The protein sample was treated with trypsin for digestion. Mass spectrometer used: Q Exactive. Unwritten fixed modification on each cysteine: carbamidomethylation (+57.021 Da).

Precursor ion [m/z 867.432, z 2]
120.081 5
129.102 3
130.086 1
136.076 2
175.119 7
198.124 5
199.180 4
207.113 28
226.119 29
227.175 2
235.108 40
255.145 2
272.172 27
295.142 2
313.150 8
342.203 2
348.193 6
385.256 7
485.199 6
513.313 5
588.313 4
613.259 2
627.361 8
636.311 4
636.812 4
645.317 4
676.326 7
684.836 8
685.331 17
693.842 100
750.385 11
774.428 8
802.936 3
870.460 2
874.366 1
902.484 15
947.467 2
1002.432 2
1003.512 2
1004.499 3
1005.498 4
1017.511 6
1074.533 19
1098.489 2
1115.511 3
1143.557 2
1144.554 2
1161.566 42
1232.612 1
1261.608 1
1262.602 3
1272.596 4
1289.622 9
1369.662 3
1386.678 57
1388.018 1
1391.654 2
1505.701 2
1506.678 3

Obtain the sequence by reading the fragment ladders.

Precursor m/z 867.432 at 2+ works out to 1732.849 Da neutral mass.

The y ladder begins at 19.018 (water plus a proton) and is read from the C-terminus:
y1 175.119: +156.101 = R
y2 272.172: +97.053 = P
y3 385.256: +113.084 = L/I
y4 513.313: +128.057 = Q
y5 627.361: +114.048 = N
y6 774.428: +147.067 = F
y7 902.484: +128.056 = Q
y8 1017.511: +115.027 = D
y9 1074.533: +57.022 = G
y10 1161.566: +87.033 = S
y11 1289.622: +128.056 = Q
y12 1386.678: +97.056 = P
Final y -> MH+: 347.18 = unidentified residues

b series, N-terminal residue first, counted from a proton (1.007):
b2 235.108: +234.101 = tentatively A + Y, or F + S, or H + P, order unknown
b3 348.193: +113.085 = L/I

The steps fix <gap 234.101>LPQSGDQFNQLPR, where a mass stands for residues that they leave open. L = Leu or Ile.

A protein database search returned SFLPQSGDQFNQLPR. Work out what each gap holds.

234.101 = SF (calculated 234.100)
Total: 1732.853 Da calculated, 1732.849 Da from the precursor.

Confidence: confident
Explained peaks: 120.081 = imm F | 175.119 = y1 | 198.124 = internal PQ-CO | 207.113 = a2 | 226.119 = internal PQ | 235.108 = b2 | 255.145 = y2-NH3 | 272.172 = y2 | 295.142 = internal PQS-H2O | 313.150 = internal PQS | 348.193 = b3 | 385.256 = y3 | 485.199 = internal PQSGD | 513.313 = y4 | 613.259 = internal PQSGDQ | 627.361 = y5 | 636.311 = y11-H2O²⁺ | 636.812 = y11-H2O²⁺ M+1 | 645.317 = y11²⁺ | 684.836 = y12-H2O²⁺ | 685.331 = y12-NH3²⁺ | 693.842 = y12²⁺ | 750.385 = y13²⁺ | 774.428 = y6 | 902.484 = y7 | 1017.511 = y8 | 1074.533 = y9 | 1143.557 = y10-H2O | 1144.554 = y10-H2O M+1 | 1161.566 = y10 | 1272.596 = y11-NH3 | 1289.622 = y11 | 1369.662 = y12-NH3 | 1386.678 = y12